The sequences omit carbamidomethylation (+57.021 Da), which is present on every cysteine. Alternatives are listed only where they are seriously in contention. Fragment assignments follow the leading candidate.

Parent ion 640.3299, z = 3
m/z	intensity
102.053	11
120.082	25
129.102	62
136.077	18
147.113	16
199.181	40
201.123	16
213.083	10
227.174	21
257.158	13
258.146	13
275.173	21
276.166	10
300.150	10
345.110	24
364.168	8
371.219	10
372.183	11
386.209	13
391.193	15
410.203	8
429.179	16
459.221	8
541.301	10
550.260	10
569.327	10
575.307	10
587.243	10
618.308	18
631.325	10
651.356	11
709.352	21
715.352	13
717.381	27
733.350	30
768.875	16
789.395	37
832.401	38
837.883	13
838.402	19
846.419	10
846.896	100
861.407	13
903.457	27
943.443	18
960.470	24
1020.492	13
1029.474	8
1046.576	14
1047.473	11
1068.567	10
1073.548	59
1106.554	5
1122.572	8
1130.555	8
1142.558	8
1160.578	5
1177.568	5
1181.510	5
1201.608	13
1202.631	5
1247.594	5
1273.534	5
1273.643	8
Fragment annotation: 147.11 [y1 +K]; 275.17 [y2 +Q]; 717.38 [y6]; 832.40 [y7 +D]; 960.47 [y8 +Q]; 1073.55 [y9 +L]; 789.40 [y14++]; 846.90 [y15++ +D]; 903.46 [y16++ +L]; 227.17 [b2 +LL]; 1273.64 [b12]; 129.10 [y1-H2O]; 258.15 [y2-NH3]; 386.21 [y3-H2O]; 943.44 [y8-NH3]; 838.40 [y15-NH3++]; 199.18 [a2]; 120.08 [immonium F]
Peptide call: LLDGGDFKLQDALEEQK, firm
Modifications: none; Molecular formula: C84H135N21O30; Calculated monoisotopic mass: 1917.9684 Da; Intensity explained: 52%; Bonds covered: 10 of 16; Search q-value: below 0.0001; Precursor neutral mass: 1917.968 Da; Order taken from the database: G4-K8, L13-E15

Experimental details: Organism: Cyprinus carpio. Conditions of this sample: material: skin mucus; treatment: Ichthyophthirius multifiliis exposure by cohabitation; time: 9 days post-exposure; group: exposed 9 days. Digestion: trypsin. Measurements were performed with TripleTOF 5600 as the instrument.